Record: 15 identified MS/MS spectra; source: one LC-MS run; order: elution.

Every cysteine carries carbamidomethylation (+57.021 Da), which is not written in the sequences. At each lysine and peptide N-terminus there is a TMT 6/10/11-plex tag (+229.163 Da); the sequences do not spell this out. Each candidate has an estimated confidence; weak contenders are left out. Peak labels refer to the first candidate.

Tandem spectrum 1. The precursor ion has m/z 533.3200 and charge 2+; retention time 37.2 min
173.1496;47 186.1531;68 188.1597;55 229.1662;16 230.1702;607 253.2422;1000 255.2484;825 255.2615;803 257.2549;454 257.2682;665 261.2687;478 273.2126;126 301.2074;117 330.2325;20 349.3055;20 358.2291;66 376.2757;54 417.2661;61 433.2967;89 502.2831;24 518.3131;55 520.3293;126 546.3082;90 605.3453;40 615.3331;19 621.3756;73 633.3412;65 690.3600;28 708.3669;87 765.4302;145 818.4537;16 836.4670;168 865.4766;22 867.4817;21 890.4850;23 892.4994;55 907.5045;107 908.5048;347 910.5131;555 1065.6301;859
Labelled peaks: {"whole tag": 230.1702, "a1": 273.2126, "b1": 301.2074, "a2": 330.2325, "b2": 358.2291, "y1": 376.2757, "a3": 417.2661, "y2": 433.2967, "a4": 518.3131, "y3": 520.3293, "b4": 546.3082, "a5": 605.3453, "b5-H2O": 615.3331, "y4": 621.3756, "b5": 633.3412, "b6": 690.3600, "y6": 765.4302, "precursor": 1065.6301}
Rank 1: AGSTSGK
Chance of being right: 90%
Calculated monoisotopic mass: 1064.6232 Da | Precursor error: +2.1 ppm | Bond coverage: 6 of 6 | Protein: Transmembrane protein 97 (A0A3Q2C9M9)

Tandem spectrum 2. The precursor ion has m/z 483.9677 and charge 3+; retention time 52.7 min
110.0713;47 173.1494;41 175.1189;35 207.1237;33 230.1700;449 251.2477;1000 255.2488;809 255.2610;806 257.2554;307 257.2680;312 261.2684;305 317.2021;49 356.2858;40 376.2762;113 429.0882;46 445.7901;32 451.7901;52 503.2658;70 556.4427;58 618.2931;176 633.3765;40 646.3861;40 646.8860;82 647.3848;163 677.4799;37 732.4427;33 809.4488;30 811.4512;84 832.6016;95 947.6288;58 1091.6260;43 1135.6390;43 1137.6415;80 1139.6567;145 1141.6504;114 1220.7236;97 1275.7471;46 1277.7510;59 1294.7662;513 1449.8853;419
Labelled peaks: {"whole tag": 230.1700, "b1": 317.2021, "y1": 376.2762, "b3": 503.2658, "b4": 618.2931, "y3": 832.6016, "y4": 947.6288, "precursor": 1449.8853}
Rank 1: SADDVKK
Chance of being right: 90%
Calculated monoisotopic mass: 1448.8807 Da | Precursor error: +0.4 ppm | Bond coverage: 4 of 6

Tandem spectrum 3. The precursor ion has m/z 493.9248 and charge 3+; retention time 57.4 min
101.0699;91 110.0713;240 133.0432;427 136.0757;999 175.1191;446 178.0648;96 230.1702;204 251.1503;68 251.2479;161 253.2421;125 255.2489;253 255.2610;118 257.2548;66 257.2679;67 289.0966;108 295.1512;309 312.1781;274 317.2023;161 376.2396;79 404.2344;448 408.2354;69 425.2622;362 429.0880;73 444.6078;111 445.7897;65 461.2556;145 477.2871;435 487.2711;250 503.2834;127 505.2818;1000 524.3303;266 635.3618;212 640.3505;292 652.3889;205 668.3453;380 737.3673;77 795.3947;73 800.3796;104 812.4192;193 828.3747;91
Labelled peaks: {"imm(Q)": 101.0699, "imm(H)": 110.0713, "imm(C(cam))": 133.0432, "imm(Y)": 136.0757, "y1": 175.1191, "whole tag": 230.1702, "int. IH": 251.1503, "int. CQ": 289.0966, "y2-NH3": 295.1512, "y2": 312.1781, "b1": 317.2023, "a2": 376.2396, "b2": 404.2344, "y3-NH3": 408.2354, "y3": 425.2622, "a3": 477.2871, "b3-H2O": 487.2711, "b3": 505.2818, "y4": 524.3303, "y5-NH3": 635.3618, "a4": 640.3505, "y5": 652.3889, "b4": 668.3453, "y6-NH3": 795.3947, "a5": 800.3796, "y6": 812.4192, "b5": 828.3747}
Rank 1: SSTYCQVIHR
Chance of being right: 99%
Calculated monoisotopic mass: 1478.7503 Da | Precursor error: +1.5 ppm | Bond coverage: 9 of 9 | Protein: Methanethiol oxidase (A0A3Q2CXJ8)

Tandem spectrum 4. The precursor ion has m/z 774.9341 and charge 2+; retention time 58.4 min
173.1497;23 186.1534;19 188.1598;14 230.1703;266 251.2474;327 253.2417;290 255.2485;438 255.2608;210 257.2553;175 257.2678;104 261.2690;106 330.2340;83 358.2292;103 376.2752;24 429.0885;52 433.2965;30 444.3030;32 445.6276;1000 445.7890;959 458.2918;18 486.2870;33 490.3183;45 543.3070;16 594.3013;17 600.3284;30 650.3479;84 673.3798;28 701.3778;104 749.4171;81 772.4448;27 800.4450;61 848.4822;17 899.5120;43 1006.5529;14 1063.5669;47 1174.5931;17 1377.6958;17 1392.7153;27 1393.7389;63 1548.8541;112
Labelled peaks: {"whole tag": 230.1703, "a1": 330.2340, "b1": 358.2292, "y1": 376.2752, "y2": 433.2965, "a2": 458.2918, "b2": 486.2870, "y3": 490.3183, "b3": 543.3070, "b4": 600.3284, "y4": 650.3479, "a5": 673.3798, "b5": 701.3778, "y5": 749.4171, "a6": 772.4448, "b6": 800.4450, "y6": 848.4822, "b7": 899.5120, "y8": 1006.5529, "y9": 1063.5669, "precursor": 1548.8541}
Rank 1: QQGGTVVCGGK
Chance of being right: 99%
Calculated monoisotopic mass: 1547.8496 Da | Precursor error: +2.6 ppm | Bond coverage: 10 of 10 | Protein: Alpha-aminoadipic semialdehyde dehydrogenase (A0A3Q2CLA6)

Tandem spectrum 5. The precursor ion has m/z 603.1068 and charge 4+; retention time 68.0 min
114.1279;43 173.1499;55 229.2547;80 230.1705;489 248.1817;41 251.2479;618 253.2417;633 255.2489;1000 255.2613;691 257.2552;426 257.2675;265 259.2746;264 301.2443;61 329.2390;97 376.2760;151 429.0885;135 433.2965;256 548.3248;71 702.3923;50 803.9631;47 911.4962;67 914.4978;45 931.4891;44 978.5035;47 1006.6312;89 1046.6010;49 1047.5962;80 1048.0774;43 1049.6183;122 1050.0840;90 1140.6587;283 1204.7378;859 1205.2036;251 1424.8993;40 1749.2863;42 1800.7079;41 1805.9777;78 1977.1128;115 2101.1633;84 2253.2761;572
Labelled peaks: {"whole tag": 230.1705, "a1": 301.2443, "b1": 329.2390, "y1": 376.2760, "y2": 433.2965, "y3": 548.3248, "b9++": 702.3923, "b7": 931.4891, "y5": 1006.6312, "precursor++": 1205.2036, "b12": 1977.1128}
Rank 1: VVTAESDKDKTDGK
Chance of being right: 90%
Calculated monoisotopic mass: 2408.3934 Da | Precursor error: +1.9 ppm | Bond coverage: 6 of 13

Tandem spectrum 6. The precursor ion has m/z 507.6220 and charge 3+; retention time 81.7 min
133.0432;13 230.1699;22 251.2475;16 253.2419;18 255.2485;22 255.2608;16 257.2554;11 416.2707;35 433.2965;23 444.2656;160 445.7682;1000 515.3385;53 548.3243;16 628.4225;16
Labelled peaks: {"imm(C(cam))": 133.0432, "whole tag": 230.1699, "b2": 416.2707, "y2": 433.2965, "b3": 515.3385, "y3": 548.3243, "b4": 628.4225}
Rank 1: SVVICGQDGK
Chance of being right: 90%
Calculated monoisotopic mass: 1519.8434 Da | Precursor error: +0.5 ppm | Bond coverage: 5 of 9 | Protein: Peroxisomal bifunctional enzyme (A0A3Q2CEX9)

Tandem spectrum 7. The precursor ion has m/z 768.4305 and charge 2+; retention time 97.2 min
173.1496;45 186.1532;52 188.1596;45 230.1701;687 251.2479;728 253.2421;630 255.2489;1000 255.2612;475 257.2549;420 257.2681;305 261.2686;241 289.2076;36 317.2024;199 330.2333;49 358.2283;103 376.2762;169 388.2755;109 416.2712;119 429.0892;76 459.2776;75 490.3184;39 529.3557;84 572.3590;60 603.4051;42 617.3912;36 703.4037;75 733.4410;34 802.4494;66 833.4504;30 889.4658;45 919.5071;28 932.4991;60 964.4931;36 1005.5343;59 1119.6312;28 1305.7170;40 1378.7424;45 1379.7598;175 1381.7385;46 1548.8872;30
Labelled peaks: {"whole tag": 230.1701, "a1": 330.2333, "b1": 358.2283, "y1": 376.2762, "b2": 459.2776, "b3": 572.3590, "b4": 703.4037, "y6": 833.4504, "b6": 889.4658, "y7": 964.4931}
Rank 1: QTLMEGVGDK
Chance of being right: 90%
Calculated monoisotopic mass: 1534.8431 Da | Precursor error: +2.2 ppm | Bond coverage: 6 of 9 | Protein: Endoplasmic reticulum transmembrane protein (A0A3Q2CSF8)

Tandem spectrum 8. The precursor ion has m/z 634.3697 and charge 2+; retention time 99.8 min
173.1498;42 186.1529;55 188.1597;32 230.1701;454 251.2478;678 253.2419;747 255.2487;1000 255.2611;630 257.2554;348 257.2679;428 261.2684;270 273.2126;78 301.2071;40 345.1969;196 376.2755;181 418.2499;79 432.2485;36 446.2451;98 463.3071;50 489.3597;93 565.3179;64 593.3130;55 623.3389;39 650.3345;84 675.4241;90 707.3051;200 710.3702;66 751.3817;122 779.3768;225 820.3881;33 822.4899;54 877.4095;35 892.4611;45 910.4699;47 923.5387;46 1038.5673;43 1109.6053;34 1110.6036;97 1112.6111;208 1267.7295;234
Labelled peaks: {"whole tag": 230.1701, "b1": 345.1969, "y1": 376.2755, "a2": 418.2499, "b2": 446.2451, "y2": 489.3597, "a3": 565.3179, "b3": 593.3130, "b4": 650.3345, "y4": 675.4241, "a5": 751.3817, "b5": 779.3768, "y5": 822.4899, "b6": 892.4611, "y6": 923.5387, "precursor": 1267.7295}
Rank 1: DTFGELK
Chance of being right: 99%
Calculated monoisotopic mass: 1266.7225 Da | Precursor error: +1.8 ppm | Bond coverage: 6 of 6 | Protein: Fumarate lyase N-terminal domain-containing protein (A0A3Q2G996)

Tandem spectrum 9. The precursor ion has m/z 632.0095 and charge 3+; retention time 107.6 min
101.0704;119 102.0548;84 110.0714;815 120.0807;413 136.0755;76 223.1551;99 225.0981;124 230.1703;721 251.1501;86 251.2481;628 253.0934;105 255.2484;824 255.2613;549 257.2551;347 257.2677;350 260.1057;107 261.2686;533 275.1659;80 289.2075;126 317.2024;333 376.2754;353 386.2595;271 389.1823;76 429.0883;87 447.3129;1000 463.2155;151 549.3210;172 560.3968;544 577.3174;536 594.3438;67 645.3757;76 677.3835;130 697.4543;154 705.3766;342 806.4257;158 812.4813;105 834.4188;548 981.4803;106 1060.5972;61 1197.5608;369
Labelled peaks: {"imm(Q)": 101.0704, "imm(E)": 102.0548, "imm(H)": 110.0714, "imm(F)": 120.0807, "imm(Y)": 136.0755, "int. HL-CO": 223.1551, "int. DH-CO": 225.0981, "whole tag": 230.1703, "int. HL": 251.1501, "int. DH": 253.0934, "a1": 289.2075, "b1": 317.2024, "y1": 376.2754, "a2": 386.2595, "int. PYQ": 389.1823, "y2": 447.3129, "a3": 549.3210, "y3": 560.3968, "b3": 577.3174, "a4": 677.3835, "y4": 697.4543, "b4": 705.3766, "a5": 806.4257, "y5": 812.4813, "b5": 834.4188, "b6": 981.4803, "y7": 1060.5972, "b8": 1197.5608}
Rank 1: SPYQEFTDHLAK
Chance of being right: 99%
Calculated monoisotopic mass: 1893.0038 Da | Precursor error: +1.5 ppm | Bond coverage: 10 of 11 | Protein: Small ribosomal subunit protein uS5 (A0A3Q2G9R7)

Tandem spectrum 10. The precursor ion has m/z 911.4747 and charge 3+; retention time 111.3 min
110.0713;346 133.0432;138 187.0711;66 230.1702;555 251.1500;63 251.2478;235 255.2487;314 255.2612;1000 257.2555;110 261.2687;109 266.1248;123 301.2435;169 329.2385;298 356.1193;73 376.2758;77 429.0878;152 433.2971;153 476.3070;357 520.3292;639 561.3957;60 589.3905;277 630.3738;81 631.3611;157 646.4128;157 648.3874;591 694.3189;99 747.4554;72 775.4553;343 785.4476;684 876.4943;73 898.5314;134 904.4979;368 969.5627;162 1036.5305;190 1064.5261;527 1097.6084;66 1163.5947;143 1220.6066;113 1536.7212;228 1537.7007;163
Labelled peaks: {"imm(H)": 110.0713, "imm(C(cam))": 133.0432, "int. GE": 187.0711, "whole tag": 230.1702, "int. LH": 251.1500, "int. HQ": 266.1248, "a1": 301.2435, "b1": 329.2385, "y1": 376.2758, "y2": 433.2971, "b2": 476.3070, "y3": 520.3292, "a3": 561.3957, "b3": 589.3905, "y4-H2O": 630.3738, "y4-NH3": 631.3611, "b4": 646.4128, "y4": 648.3874, "a5": 747.4554, "b5": 775.4553, "y5": 785.4476, "y6": 898.5314, "b6": 904.4979, "y7": 969.5627, "a7": 1036.5305, "b7": 1064.5261, "b8": 1163.5947, "b13": 1536.7212}
Rank 1: VFIGEECVGGGSDVQALHQSGK
Chance of being right: 99%
Calculated monoisotopic mass: 2731.4005 Da | Precursor error: +0.6 ppm | Bond coverage: 16 of 21 | Protein: Glutaredoxin-1 (A0A3Q2D8X5)

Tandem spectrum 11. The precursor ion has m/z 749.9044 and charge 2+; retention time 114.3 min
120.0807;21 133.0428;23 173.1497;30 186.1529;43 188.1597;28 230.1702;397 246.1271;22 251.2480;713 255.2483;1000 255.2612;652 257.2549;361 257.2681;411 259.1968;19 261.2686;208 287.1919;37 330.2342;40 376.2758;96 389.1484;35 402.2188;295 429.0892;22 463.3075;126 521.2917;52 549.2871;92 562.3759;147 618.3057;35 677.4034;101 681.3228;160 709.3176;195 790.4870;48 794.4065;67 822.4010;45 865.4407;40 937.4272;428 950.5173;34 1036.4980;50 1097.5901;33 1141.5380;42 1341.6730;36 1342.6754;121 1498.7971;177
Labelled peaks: {"imm(F)": 120.0807, "imm(C(cam))": 133.0428, "whole tag": 230.1702, "a1": 259.1968, "b1": 287.1919, "y1": 376.2758, "int. CID": 389.1484, "b2": 402.2188, "y2": 463.3075, "a3": 521.2917, "b3": 549.2871, "y3": 562.3759, "y4": 677.4034, "a4": 681.3228, "b4": 709.3176, "y5": 790.4870, "a5": 794.4065, "b5": 822.4010, "b6": 937.4272, "y6": 950.5173, "b7": 1036.4980, "y7": 1097.5901, "precursor": 1498.7971}
Rank 1: GDFCIDVSK
Chance of being right: 99%
Calculated monoisotopic mass: 1497.7903 Da | Precursor error: +2.6 ppm | Bond coverage: 8 of 8 | Protein: Nucleoside diphosphate kinase (A0A3Q2DDV6)

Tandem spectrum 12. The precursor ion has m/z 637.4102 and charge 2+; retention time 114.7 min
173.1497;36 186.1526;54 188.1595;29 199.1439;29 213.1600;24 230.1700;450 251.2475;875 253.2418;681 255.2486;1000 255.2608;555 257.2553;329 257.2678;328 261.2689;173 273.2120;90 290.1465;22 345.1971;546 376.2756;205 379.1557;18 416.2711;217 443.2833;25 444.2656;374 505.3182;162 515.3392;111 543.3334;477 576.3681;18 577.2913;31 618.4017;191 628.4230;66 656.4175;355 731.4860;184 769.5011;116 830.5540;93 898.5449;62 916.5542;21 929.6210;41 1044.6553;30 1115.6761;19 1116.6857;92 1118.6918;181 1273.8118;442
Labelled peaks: {"whole tag": 230.1700, "b1": 345.1971, "y1": 376.2756, "a2": 416.2711, "b2": 444.2656, "y2": 505.3182, "a3": 515.3392, "b3": 543.3334, "y3": 618.4017, "a4": 628.4230, "b4": 656.4175, "y4": 731.4860, "b5": 769.5011, "y5": 830.5540, "b6": 898.5449, "y6": 929.6210, "precursor": 1273.8118}
Rank 1: DVVLLEK
Chance of being right: 99%
Calculated monoisotopic mass: 1272.8059 Da | Precursor error: -0.0 ppm | Bond coverage: 6 of 6 | Protein: Dimethylglycine dehydrogenase, mitochondrial (A0A3Q2CYX2)

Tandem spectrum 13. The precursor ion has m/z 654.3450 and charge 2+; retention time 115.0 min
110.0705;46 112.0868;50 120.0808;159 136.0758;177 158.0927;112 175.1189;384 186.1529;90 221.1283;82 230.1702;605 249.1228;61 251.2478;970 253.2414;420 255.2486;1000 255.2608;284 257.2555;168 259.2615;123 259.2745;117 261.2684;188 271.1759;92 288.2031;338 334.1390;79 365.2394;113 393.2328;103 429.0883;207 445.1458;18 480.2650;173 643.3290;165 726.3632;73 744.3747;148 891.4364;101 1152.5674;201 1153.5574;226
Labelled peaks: {"imm(R-NH3)": 112.0868, "imm(F)": 120.0808, "imm(Y)": 136.0758, "y1-NH3": 158.0927, "y1": 175.1189, "whole tag": 230.1702, "y2-NH3": 271.1759, "y2": 288.2031, "a1": 365.2394, "b1": 393.2328, "b2": 480.2650, "b3": 643.3290, "b4-H2O": 726.3632, "b4": 744.3747, "b5": 891.4364}
Rank 1: YSYTFELR
Chance of being right: 99%
Calculated monoisotopic mass: 1306.6760 Da | Precursor error: -0.5 ppm | Bond coverage: 7 of 7

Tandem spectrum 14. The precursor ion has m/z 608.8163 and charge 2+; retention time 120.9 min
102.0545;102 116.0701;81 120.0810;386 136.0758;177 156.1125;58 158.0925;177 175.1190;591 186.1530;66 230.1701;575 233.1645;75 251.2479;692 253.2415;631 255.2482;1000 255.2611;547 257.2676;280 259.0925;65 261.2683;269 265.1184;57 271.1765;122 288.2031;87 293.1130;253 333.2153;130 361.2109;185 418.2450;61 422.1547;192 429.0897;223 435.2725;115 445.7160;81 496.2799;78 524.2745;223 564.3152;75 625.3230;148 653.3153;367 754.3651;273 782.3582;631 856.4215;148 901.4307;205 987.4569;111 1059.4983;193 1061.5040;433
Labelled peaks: {"imm(E)": 102.0545, "imm(F)": 120.0810, "imm(Y)": 136.0758, "y1-NH3": 158.0925, "y1": 175.1190, "whole tag": 230.1701, "y2-NH3": 271.1765, "y2": 288.2031, "a1": 333.2153, "b1": 361.2109, "y3-NH3": 418.2450, "int. YEE": 422.1547, "y3": 435.2725, "a2": 496.2799, "b2": 524.2745, "y4": 564.3152, "a3": 625.3230, "b3": 653.3153, "a4": 754.3651, "b4": 782.3582, "y6": 856.4215}
Rank 1: MYEEFLR
Chance of being right: 99%
Calculated monoisotopic mass: 1215.6161 Da | Precursor error: +1.6 ppm | Bond coverage: 6 of 6 | Protein: cAMP-dependent protein kinase type I-alpha regulatory subunit (A0A3Q2EGF4)

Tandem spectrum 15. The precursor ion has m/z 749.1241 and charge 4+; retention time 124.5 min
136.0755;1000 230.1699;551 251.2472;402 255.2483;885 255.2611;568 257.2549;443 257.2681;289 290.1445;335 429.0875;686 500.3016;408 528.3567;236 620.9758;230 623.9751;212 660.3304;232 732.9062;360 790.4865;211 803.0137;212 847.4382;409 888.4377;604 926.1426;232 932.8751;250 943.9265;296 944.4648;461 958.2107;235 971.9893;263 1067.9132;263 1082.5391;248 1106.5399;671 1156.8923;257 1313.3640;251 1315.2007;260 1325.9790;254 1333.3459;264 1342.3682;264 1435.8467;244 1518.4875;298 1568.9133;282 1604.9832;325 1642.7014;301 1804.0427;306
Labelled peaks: {"imm(Y)": 136.0755, "whole tag": 230.1699, "y2": 290.1445, "b3": 500.3016, "b4": 660.3304, "b6": 888.4377, "b13++": 944.4648, "y16++": 971.9893, "y10": 1106.5399}
Rank 1: GVNCIDYYSGGDKPYLISGADDR
Chance of being right: 90%
Calculated monoisotopic mass: 2992.4642 Da | Precursor error: +1.0 ppm | Bond coverage: 6 of 22

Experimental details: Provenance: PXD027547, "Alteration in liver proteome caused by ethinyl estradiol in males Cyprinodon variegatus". Sample species: Cyprinodon variegatus. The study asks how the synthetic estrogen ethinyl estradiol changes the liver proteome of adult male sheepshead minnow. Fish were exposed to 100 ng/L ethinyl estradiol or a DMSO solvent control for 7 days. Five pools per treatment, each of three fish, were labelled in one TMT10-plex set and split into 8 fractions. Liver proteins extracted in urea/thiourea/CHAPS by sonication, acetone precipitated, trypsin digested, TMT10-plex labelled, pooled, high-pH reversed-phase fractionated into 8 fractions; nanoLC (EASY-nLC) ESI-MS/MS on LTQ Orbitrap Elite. Peptides were produced with trypsin as the protease. Instrument = LTQ Orbitrap Elite.